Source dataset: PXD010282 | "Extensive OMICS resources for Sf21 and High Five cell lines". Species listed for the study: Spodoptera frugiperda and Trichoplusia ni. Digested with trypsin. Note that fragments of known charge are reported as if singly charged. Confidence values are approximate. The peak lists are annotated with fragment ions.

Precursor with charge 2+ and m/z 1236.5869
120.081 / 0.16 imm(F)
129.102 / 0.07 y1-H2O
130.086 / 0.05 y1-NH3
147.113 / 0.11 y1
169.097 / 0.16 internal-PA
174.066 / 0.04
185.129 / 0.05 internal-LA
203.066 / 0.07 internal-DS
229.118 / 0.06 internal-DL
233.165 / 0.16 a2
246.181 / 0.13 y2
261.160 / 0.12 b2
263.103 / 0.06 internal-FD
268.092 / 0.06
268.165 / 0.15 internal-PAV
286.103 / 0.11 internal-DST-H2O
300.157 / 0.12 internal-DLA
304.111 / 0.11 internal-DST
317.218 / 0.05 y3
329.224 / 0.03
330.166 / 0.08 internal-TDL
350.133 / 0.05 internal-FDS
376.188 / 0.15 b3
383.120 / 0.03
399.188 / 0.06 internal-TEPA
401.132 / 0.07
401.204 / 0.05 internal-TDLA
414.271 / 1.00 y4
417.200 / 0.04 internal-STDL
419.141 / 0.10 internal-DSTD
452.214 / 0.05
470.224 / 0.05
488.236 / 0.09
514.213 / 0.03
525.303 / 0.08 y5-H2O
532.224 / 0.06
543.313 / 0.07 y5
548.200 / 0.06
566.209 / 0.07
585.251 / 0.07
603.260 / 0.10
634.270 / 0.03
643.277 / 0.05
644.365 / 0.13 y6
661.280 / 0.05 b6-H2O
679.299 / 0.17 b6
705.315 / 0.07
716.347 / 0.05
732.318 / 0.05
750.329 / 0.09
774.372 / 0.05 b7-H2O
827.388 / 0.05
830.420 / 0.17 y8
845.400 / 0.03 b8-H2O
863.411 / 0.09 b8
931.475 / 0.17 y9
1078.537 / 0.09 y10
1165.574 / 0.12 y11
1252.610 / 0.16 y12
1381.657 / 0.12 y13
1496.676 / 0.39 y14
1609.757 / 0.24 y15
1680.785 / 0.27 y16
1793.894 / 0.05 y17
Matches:
  LFDSTDLAIDESSFTGETEPAVK - 0.99
Elemental formula: C108H166N24O42
Monoisotopic mass: 2471.1591 Da
Precursor mass error: +0.0 ppm
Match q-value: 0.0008
Observed mass: 2471.159 Da
Residues whose order the peaks leave open: L1-F2, S4-D6, G16-E17